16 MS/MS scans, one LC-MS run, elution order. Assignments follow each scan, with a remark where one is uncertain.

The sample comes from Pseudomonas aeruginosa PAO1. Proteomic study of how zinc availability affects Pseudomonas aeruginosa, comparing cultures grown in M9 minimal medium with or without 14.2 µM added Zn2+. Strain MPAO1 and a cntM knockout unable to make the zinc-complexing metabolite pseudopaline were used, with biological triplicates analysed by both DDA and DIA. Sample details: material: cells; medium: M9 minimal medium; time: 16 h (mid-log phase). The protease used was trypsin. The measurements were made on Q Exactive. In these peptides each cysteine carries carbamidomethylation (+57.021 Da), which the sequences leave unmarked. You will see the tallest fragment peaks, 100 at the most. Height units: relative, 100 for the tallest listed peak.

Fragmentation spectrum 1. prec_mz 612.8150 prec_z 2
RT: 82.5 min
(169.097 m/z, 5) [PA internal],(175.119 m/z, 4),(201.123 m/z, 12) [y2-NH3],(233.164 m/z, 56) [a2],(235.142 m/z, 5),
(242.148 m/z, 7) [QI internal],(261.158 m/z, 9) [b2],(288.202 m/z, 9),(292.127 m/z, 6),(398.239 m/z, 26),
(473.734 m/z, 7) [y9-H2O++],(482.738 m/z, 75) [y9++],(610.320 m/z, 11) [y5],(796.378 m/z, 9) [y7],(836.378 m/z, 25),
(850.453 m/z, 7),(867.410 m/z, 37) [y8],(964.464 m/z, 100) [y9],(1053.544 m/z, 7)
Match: FLPAADEQIAK with a sodium ion in place of a proton (+21.982 Da); the site is not settled
Match confidence: 40%

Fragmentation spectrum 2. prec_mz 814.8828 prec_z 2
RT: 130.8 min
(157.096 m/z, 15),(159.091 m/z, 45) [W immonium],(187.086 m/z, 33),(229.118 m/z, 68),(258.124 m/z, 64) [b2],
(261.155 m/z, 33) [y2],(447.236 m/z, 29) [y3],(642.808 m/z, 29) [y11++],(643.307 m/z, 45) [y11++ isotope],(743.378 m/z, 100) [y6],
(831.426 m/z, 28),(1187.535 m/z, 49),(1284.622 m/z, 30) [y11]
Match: AWSPGWNSPQAWNK
Match confidence: 90%
PTMs: none; Share of listed intensity explained: 66%; Cleavage: one end was not made by the enzyme; Residues the ladder does not order: A1-W2, P4-S8, P9-A11, N13-K14

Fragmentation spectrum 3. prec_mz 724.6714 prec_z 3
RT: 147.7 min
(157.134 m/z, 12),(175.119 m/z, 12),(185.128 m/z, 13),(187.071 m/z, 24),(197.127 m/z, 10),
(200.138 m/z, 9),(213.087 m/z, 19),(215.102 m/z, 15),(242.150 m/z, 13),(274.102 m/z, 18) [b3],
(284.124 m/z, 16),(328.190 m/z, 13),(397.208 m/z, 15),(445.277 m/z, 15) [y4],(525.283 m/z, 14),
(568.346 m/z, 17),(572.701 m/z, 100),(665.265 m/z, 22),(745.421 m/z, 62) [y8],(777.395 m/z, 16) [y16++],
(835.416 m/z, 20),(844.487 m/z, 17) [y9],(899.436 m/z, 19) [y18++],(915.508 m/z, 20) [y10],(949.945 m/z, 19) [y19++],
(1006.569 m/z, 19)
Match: SGETEDSTIADLAVGTAAGQIK + a calcium ion in place of two protons (+37.947 Da) (site open)
Match confidence: 40%

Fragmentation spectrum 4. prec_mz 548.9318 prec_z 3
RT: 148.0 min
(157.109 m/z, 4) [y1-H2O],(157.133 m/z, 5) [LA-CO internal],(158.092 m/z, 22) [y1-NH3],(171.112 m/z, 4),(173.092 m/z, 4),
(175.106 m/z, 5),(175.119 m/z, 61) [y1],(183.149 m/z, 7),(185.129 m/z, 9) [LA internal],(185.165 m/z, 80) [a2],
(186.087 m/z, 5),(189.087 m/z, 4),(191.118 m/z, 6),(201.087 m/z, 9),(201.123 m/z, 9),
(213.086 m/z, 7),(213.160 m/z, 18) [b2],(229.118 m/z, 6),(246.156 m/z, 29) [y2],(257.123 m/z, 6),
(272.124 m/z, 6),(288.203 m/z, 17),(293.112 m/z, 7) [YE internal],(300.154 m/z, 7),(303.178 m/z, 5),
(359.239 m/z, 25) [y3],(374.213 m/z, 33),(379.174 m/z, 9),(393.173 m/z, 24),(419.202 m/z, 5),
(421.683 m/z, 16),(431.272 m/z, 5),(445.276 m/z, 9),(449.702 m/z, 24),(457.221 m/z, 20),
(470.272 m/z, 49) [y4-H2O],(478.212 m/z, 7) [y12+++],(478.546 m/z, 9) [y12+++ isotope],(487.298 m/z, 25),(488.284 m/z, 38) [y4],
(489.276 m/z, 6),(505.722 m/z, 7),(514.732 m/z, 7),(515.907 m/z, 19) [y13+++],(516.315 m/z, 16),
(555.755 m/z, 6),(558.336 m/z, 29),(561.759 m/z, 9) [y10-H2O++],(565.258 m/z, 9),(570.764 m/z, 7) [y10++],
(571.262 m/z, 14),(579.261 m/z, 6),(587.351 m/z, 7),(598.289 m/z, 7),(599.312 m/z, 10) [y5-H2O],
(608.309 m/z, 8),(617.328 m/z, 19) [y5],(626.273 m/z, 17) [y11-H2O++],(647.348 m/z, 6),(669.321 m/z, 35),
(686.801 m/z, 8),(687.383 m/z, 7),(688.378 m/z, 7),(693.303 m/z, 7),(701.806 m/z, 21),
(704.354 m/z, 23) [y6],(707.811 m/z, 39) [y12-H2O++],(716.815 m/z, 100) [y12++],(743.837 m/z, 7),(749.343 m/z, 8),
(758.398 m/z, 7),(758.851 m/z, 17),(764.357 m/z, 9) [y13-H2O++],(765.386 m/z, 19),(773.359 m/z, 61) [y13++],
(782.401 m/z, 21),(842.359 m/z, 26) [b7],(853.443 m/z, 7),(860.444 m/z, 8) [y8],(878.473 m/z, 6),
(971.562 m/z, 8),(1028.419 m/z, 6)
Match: VLYEIEGVSEELAR plus a calcium ion in place of two protons (+37.947 Da), site not determined
Match confidence: 90%

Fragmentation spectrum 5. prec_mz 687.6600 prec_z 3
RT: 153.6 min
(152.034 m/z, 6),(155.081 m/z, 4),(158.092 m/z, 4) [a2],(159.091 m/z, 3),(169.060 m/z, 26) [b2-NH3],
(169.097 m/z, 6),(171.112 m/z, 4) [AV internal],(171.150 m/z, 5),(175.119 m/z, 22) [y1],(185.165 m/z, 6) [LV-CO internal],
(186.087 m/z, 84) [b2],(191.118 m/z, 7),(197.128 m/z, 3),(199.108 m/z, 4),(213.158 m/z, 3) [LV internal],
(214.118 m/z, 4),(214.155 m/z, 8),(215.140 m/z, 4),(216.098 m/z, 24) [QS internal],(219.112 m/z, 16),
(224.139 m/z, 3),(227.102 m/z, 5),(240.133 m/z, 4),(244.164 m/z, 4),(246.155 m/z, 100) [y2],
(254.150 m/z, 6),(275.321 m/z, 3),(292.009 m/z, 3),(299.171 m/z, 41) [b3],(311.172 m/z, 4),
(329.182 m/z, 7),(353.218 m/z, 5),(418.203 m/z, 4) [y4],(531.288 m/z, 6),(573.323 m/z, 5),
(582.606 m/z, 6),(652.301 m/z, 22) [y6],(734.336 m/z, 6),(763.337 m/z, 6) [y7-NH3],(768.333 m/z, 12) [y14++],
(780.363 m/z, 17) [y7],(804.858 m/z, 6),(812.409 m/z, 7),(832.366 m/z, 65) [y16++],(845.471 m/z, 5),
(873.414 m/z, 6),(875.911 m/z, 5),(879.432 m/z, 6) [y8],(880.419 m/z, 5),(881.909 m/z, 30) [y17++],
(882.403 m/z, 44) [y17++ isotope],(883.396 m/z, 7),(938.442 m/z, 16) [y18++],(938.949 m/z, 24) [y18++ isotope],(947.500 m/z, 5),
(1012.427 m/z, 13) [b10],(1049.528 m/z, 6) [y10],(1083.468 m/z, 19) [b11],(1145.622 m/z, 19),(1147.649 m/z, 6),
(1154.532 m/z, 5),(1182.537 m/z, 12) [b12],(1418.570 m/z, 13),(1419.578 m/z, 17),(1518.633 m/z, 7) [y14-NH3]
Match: GQLVGAGYEDAVVQSFGDAR and a sodium ion in place of a proton (+21.982 Da), position not fixed by the fragments
Match confidence: 90%

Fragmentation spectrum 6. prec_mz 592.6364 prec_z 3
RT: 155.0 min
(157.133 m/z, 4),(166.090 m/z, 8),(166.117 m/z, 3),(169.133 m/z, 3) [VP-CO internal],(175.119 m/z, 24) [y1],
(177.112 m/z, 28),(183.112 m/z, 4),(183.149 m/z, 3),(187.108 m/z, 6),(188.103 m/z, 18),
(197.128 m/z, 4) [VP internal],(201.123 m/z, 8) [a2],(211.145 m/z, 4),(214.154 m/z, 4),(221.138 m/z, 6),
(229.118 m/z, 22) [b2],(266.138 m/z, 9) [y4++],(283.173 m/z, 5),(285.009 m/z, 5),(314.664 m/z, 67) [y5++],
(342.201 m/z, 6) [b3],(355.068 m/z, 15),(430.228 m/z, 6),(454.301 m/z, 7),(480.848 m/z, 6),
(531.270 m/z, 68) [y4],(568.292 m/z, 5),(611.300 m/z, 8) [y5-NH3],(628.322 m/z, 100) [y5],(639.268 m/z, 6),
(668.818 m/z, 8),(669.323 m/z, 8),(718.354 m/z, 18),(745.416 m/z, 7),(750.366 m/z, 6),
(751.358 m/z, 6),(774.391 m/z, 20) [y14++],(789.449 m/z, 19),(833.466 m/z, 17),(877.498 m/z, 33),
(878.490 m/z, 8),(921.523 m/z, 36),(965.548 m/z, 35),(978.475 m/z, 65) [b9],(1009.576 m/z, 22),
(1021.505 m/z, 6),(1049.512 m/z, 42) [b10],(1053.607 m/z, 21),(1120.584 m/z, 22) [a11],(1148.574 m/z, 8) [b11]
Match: LDLVEISADAVPPVCR + a sodium ion in place of a proton (+21.982 Da) (site open)
Match confidence: 40%

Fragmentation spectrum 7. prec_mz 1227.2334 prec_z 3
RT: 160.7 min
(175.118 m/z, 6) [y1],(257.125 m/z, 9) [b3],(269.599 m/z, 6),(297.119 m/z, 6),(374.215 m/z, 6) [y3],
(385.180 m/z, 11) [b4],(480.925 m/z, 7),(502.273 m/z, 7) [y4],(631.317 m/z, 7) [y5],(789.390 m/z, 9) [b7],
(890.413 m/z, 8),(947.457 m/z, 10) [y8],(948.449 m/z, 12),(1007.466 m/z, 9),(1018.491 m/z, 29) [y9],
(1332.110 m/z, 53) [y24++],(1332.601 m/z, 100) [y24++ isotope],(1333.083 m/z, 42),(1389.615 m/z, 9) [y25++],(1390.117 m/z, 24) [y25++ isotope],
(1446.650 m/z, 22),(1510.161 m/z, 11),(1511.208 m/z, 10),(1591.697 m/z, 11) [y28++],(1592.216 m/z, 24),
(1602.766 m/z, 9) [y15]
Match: AGQQLYQIDPATYEADYQSAQANLASTQEQAQR and a sodium ion in place of a proton (+21.982 Da), position not fixed by the fragments
Match confidence: 40%

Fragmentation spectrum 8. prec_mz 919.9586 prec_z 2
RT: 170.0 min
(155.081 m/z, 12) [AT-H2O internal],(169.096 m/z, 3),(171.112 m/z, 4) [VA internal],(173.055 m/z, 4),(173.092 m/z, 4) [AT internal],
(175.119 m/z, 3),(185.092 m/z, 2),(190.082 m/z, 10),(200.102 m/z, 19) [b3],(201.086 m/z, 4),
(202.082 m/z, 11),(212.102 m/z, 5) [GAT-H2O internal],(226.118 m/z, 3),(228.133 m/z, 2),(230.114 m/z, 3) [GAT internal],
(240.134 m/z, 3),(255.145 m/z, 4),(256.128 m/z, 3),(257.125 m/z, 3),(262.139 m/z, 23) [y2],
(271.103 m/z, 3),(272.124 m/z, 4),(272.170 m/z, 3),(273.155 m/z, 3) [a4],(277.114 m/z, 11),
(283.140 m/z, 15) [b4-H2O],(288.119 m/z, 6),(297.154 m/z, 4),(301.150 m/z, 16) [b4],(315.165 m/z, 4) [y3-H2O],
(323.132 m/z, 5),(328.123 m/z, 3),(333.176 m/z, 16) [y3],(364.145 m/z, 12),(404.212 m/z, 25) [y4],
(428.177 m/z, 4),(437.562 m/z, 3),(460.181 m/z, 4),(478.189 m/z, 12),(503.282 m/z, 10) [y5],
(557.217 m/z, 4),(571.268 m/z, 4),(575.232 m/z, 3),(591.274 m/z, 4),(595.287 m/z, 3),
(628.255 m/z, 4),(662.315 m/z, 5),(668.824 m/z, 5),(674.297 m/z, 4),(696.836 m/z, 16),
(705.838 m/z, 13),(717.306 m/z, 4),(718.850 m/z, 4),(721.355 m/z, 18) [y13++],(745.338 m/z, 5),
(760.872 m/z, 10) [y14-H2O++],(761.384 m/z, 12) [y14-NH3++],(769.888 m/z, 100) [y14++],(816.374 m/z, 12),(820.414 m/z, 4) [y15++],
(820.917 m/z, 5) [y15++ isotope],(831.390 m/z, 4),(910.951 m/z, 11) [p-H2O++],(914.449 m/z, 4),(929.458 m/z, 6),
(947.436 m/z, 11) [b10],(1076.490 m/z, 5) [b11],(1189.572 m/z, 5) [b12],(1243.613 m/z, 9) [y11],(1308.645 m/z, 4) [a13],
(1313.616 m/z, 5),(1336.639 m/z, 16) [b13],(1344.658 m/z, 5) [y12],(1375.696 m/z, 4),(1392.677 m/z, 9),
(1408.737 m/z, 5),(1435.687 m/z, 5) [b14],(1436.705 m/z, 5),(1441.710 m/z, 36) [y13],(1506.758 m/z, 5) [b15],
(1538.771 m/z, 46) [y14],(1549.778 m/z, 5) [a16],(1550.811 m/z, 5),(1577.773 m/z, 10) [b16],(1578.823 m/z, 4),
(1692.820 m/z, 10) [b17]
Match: AGATPPTTLDELFVAADK plus a sodium ion in place of a proton (+21.982 Da), site not determined
Match confidence: 90%

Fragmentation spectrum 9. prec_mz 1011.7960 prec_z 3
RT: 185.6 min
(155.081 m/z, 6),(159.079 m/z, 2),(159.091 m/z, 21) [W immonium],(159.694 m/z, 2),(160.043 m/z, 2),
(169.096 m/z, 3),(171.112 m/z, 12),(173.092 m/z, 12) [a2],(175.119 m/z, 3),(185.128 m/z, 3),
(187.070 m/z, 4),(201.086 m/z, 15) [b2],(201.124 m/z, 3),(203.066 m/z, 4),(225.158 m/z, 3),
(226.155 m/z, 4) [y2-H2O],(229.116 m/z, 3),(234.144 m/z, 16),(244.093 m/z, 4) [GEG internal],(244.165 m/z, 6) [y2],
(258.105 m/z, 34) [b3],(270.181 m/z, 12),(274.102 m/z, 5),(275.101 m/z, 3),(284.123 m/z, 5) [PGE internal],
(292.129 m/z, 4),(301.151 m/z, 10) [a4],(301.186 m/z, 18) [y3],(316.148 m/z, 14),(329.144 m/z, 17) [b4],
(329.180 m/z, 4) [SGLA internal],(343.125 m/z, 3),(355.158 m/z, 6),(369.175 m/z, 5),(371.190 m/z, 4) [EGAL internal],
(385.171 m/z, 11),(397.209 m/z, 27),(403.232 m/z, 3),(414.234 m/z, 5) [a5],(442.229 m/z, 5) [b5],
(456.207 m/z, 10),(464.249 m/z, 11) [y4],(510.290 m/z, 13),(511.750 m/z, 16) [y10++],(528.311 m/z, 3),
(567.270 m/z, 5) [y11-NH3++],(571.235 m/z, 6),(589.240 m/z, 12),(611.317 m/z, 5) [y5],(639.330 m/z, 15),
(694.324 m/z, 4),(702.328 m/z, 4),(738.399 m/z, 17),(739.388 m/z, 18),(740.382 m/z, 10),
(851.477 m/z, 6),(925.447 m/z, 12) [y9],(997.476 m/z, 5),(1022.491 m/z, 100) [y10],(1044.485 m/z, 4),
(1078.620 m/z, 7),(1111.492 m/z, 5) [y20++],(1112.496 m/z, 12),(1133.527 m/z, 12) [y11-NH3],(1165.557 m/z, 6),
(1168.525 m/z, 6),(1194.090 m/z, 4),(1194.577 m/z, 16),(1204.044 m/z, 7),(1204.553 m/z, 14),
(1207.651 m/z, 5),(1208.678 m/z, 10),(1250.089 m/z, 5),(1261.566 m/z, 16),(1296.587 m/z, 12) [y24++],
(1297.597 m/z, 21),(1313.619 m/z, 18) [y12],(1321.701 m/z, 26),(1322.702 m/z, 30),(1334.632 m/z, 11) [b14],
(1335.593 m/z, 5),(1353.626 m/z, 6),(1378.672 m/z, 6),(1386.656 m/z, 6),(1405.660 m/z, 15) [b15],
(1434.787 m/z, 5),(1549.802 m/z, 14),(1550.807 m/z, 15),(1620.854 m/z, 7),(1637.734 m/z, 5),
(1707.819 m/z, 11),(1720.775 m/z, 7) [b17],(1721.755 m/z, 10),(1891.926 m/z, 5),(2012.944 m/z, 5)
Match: AEGALADALNESGLAWEYQPGEGAFYGPK plus a sodium ion in place of a proton (+21.982 Da), site not determined
Match confidence: 90%

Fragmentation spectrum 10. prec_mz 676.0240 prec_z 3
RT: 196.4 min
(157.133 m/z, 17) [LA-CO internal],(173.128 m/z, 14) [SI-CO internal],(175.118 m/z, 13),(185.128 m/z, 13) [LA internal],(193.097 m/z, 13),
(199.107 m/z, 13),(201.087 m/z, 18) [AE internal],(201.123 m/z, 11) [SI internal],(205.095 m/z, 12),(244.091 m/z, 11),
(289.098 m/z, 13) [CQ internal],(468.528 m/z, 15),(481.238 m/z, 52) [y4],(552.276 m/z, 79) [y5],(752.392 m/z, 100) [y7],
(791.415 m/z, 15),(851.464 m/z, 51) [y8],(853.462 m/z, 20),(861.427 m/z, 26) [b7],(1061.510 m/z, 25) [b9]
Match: IFCQQLAAELVSIAGNYK as its M+1 isotope
Match confidence: 90%
PTMs: only the fixed ones; Share of listed intensity explained: 79%; Residues the ladder does not order: I1-A7, A8-E9, S12-I13, G15-K18

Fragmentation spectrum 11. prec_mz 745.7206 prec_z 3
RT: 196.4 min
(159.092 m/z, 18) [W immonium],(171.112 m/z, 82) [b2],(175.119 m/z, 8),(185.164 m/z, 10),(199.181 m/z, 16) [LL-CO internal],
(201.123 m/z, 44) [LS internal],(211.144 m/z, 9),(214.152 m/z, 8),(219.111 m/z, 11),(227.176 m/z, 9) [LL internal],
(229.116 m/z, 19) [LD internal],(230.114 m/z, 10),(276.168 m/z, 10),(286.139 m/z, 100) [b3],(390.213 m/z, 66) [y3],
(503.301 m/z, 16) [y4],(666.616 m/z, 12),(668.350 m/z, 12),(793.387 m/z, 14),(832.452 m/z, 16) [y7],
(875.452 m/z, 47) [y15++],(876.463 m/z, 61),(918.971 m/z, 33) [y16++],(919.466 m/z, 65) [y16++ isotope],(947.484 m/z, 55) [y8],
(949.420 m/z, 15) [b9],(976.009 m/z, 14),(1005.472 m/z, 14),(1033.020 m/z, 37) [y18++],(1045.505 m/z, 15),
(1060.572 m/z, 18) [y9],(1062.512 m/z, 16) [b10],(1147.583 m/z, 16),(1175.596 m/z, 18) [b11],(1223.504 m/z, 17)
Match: GLDLSPTNELLIDESLIGWK plus a sodium ion in place of a proton (+21.982 Da), site not determined
Match confidence: 90%

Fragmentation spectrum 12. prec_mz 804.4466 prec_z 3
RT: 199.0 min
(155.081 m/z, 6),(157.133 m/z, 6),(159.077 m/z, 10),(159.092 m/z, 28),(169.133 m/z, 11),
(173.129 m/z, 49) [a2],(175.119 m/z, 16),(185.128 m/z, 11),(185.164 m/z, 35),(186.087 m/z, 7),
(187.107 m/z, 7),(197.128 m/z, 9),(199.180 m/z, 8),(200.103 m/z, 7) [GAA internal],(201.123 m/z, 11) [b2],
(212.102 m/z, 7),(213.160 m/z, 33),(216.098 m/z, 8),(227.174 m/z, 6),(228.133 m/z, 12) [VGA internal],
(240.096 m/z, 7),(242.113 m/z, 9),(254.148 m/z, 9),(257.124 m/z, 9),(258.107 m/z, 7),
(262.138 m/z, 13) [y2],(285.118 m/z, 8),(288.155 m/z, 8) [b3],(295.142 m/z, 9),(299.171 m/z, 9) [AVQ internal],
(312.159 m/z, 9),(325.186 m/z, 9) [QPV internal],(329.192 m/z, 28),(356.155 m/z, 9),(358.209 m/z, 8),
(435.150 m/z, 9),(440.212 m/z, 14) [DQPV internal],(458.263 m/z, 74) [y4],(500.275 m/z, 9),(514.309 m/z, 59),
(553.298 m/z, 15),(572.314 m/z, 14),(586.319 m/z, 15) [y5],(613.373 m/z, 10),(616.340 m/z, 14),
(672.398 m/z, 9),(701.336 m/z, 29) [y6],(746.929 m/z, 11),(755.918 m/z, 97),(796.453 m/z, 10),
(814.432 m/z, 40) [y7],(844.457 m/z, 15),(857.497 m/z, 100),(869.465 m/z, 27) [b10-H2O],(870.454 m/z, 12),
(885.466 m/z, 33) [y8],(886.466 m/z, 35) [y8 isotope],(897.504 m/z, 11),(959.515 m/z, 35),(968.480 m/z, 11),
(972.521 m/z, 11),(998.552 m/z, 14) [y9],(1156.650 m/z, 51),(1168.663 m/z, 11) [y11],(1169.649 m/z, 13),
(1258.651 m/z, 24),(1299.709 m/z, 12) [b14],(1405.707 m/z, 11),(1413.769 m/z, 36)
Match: SISSTLVGAAVQQGLLALDQPVDK as its M+1 isotope
Match confidence: 90%
PTMs: none; Share of listed intensity explained: 32%; Residues the ladder does not order: S1-I2, S4-Q13, P21-V22, D23-K24

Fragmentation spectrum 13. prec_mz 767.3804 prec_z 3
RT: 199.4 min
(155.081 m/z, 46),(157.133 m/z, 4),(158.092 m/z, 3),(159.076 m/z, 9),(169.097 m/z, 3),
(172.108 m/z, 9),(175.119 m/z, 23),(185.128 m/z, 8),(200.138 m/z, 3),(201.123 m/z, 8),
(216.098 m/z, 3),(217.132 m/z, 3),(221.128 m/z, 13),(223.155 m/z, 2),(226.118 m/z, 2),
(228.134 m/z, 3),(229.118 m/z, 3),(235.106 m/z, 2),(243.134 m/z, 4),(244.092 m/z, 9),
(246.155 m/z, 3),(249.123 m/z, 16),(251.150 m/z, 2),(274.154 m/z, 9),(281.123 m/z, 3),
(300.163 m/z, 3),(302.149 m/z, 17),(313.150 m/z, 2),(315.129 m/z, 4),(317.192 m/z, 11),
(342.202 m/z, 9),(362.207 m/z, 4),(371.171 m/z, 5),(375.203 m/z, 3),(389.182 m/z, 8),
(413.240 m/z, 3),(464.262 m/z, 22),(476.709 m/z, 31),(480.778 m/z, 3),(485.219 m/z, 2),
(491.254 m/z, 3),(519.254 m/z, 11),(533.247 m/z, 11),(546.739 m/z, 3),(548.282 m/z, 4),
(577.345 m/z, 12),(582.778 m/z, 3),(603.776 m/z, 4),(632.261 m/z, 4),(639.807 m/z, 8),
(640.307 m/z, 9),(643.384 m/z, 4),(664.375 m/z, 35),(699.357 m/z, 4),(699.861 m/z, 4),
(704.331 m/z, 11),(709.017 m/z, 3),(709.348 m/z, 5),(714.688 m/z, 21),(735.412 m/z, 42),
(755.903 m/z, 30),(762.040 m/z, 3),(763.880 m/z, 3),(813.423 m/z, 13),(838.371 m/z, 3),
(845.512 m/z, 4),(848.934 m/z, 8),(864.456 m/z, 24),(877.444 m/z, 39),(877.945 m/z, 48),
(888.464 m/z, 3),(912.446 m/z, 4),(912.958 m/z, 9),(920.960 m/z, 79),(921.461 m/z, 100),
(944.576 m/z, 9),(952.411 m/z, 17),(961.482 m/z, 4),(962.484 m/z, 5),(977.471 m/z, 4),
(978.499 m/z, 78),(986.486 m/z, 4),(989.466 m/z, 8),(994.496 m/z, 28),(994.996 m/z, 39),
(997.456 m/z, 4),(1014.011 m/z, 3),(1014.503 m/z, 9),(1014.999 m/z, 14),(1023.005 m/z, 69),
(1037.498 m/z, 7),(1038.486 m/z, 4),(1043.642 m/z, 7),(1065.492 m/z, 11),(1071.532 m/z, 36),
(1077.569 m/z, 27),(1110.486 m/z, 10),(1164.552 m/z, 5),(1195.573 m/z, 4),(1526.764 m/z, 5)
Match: unknown

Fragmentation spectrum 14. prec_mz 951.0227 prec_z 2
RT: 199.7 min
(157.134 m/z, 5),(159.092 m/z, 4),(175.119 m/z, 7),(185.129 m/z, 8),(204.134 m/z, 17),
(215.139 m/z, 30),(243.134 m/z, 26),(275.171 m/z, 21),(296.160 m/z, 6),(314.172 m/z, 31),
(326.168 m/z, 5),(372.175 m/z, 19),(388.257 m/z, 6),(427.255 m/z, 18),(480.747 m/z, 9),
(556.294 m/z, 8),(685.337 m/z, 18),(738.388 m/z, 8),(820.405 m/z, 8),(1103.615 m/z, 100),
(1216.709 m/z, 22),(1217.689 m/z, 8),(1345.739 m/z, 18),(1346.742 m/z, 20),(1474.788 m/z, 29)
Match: no confident match

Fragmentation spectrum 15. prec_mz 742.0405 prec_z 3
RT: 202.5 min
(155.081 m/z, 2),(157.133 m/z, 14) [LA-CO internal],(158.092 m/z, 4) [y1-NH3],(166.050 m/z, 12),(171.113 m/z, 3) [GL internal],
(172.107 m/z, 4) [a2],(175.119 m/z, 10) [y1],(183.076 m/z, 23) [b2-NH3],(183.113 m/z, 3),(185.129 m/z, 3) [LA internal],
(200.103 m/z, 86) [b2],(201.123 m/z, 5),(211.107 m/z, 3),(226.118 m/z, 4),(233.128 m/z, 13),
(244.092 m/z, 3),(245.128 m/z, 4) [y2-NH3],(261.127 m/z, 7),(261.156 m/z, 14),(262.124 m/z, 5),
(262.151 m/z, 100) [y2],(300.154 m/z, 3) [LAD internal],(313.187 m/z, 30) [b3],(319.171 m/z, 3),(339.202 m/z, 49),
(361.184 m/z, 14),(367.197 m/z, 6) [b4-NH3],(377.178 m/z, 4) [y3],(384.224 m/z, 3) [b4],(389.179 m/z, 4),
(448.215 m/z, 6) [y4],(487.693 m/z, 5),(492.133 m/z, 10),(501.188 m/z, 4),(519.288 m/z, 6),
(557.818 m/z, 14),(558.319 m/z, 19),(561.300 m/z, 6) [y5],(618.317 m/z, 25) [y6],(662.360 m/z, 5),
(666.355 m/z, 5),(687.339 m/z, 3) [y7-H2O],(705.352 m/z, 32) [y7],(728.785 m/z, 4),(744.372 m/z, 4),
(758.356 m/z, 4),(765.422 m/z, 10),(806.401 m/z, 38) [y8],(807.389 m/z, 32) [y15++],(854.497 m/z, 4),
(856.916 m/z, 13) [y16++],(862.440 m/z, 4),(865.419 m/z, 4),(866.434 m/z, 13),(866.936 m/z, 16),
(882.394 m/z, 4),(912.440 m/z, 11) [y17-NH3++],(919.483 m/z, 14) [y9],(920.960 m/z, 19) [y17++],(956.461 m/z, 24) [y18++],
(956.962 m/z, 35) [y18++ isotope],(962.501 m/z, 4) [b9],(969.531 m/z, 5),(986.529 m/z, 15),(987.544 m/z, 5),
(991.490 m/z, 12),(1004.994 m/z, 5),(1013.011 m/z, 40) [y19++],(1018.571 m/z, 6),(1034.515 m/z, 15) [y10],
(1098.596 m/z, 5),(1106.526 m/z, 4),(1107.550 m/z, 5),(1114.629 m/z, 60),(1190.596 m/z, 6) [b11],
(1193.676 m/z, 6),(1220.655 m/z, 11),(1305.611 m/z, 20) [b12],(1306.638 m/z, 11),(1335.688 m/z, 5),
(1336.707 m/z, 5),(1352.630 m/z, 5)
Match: AQLAQVVETLDDLTSGLADSR plus a sodium ion in place of a proton (+21.982 Da), site not determined
Match confidence: 90%

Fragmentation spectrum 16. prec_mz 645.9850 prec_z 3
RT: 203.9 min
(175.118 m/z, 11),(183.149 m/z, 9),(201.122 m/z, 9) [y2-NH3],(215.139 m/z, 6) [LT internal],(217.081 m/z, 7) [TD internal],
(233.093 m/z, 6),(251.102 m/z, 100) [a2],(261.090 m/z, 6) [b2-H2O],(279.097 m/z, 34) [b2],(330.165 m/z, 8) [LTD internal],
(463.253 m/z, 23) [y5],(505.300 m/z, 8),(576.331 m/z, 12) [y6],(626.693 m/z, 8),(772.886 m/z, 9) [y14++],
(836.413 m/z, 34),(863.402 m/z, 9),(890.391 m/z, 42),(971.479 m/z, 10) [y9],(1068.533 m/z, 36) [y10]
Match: DYLTDLFPIMELGTSAK with a sodium ion in place of a proton (+21.982 Da) (unlocalised)
Match confidence: 40%